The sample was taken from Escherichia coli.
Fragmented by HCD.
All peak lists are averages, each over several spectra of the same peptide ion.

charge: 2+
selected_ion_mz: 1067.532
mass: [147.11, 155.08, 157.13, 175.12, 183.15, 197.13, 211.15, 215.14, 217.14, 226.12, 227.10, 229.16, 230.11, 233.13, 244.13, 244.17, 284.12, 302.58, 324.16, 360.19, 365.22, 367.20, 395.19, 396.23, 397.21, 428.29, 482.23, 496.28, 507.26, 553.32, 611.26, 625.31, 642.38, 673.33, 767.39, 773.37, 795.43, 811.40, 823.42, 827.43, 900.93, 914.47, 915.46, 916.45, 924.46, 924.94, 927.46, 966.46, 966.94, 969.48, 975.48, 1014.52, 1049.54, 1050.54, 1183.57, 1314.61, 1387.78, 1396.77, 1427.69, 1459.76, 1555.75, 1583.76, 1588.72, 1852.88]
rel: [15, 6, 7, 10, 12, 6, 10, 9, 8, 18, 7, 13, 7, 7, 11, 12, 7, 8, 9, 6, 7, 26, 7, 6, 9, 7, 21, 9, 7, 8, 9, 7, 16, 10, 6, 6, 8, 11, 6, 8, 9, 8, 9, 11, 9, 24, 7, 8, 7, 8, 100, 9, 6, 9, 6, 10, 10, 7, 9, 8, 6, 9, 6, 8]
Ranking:
- ALPPEAQLMMQLSIEN[+0.9840]GYK: 99%
Modifications: deamidation on N16
Formula: C94H152N22O30S2
Intensity explained: 38%
Protein: Protease 4 (sppA, P08395)
Taxon: Escherichia coli
Stretches of unproven order: A1-L2, P4-A6, M10-Q11, S13-I14, G17-Y18
Assignments: 975.48: y17(2+), 367.20: y3, 482.23: y4, 147.11: y1, 811.40: y7, 1314.61: y11, 611.26: y5, 1427.69: y12, 924.46: y8, 324.16: int(PPE), 966.46: y17-18(2+), 1852.88: y16, 395.19: int(PPEA), 157.13: a2, 1555.75: y13, 1183.57: y10